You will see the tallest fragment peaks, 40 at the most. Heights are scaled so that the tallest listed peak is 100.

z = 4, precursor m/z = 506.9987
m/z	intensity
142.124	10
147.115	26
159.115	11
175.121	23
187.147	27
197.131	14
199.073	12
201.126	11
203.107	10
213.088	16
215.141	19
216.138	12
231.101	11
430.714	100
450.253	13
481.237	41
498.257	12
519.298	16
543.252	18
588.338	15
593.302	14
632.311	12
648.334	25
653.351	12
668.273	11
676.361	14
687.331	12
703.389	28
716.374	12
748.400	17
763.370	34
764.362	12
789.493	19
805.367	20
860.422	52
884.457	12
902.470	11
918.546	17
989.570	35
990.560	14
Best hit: EDSKTFDQLTPDESKER (0.90)
PTMs: none
Elemental formula: C84H133N23O35
Theoretical neutral mass: 2023.9334 Da
Protein match: Reticulocalbin-1 (RCN1, Q15293)
Residues: 67-83
Organism: Homo sapiens
Precursor neutral mass: 2023.966 Da
Fragment assignments: 175.121 [y1] | 430.714 [y7++] | 481.237 [y8++] | 519.298 [y4] | 543.252 [b5-H2O] | 593.302 [y10-NH3++] | 648.334 [y5] | 763.370 [y6] | 860.422 [y7]

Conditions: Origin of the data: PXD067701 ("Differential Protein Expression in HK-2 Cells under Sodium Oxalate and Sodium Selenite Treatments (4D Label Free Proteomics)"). Species sampled: Homo sapiens. Sample conditions: strain: HK-2; material: cells. Proteins were proteolysed with trypsin. Note that the data were acquired on Q Exactive with HCD fragmentation.